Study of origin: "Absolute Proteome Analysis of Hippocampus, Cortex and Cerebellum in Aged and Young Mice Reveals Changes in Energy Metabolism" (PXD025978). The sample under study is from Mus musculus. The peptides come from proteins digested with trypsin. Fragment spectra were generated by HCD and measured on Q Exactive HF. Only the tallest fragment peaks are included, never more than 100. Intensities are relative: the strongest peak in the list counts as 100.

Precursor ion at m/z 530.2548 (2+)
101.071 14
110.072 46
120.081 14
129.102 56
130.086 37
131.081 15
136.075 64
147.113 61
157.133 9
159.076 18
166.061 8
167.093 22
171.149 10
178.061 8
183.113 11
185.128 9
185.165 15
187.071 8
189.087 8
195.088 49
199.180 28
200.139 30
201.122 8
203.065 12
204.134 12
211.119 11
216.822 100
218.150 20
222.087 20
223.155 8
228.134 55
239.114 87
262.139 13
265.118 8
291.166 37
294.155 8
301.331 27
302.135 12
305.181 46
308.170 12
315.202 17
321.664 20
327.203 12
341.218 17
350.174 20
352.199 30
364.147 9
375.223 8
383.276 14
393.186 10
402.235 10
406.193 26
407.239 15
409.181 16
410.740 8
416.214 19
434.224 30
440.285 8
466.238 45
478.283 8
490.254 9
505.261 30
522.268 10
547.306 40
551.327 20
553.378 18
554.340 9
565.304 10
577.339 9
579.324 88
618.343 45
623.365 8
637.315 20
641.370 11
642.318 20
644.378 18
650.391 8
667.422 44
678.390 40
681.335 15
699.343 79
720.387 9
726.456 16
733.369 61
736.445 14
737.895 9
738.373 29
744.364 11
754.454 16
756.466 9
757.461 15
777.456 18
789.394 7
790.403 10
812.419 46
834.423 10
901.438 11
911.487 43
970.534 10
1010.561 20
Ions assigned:
mz,ion
147.113,y1
262.139,y2
375.223,y3
490.254,y4
637.315,y5
738.373,y6
901.438,y7
159.076,b2
129.102,y1-H2O
130.086,y1-NH3
131.081,a2
120.081,F immonium
136.075,Y immonium
Hits:
  GTYTFDIDK (confidence 0.90)
Mods: none
Formula: C48H70N10O17
Calculated monoisotopic mass: 1058.4920 Da
Cleavages seen: 7 of 8
Source protein: Transforming acidic coiled-coil-containing protein 2 (Tacc2, Q9JJG0)
Position in protein: 526-534
Species: Mus musculus
Neutral mass: 1058.495 Da
Order not shown by the fragments: G1-T2